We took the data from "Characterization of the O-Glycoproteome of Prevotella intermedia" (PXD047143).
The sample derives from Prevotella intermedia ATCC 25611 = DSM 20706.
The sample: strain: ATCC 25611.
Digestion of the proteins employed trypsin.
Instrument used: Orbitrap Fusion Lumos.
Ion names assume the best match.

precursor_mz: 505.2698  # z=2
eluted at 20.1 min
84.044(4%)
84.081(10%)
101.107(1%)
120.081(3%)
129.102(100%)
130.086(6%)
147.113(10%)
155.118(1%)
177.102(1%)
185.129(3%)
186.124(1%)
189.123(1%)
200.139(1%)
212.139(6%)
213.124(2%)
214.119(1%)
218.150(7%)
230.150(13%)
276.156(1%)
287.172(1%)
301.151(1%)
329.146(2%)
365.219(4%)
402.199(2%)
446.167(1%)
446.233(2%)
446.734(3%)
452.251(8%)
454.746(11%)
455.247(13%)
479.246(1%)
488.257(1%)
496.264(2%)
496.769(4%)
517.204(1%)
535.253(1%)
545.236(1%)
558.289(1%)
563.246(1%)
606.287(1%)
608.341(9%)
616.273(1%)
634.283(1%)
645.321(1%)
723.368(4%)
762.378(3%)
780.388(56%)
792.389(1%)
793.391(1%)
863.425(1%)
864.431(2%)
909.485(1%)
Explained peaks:
ion	m/z
y1 +K	147.113
y2 +A	218.150
y3 +F	365.219
y4 +S	452.251
y6 +GV	608.341
y7 +D	723.368
y8 +G	780.388
y9²⁺ +K	454.746
b2 +TK	230.150
b3 +G	287.172
b4 +D	402.199
b6 +GV	558.289
b7 +S	645.321
b8 +F	792.389
b9 +A	863.425
y1-H2O	129.102
y1-NH3	130.086
y2-H2O	200.139
y8-H2O	762.378
y9-NH3²⁺	446.233
b2-H2O	212.139
b2-NH3	213.124
precursor-H2O²⁺	496.264
KG internal	186.124
KGD internal	301.151
GDGV internal	329.146
immonium K-NH3	84.081
immonium K	101.107
immonium F	120.081
y9²⁺ M+1	455.247
Sequence: TKGDGVSFAK (confidence 99%)
Modifications: none
Elemental formula: C44H72N12O15
Precursor error: +1.0 ppm
Matched intensity: 89%
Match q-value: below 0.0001
Order not fixed by the main ion series: G5-V6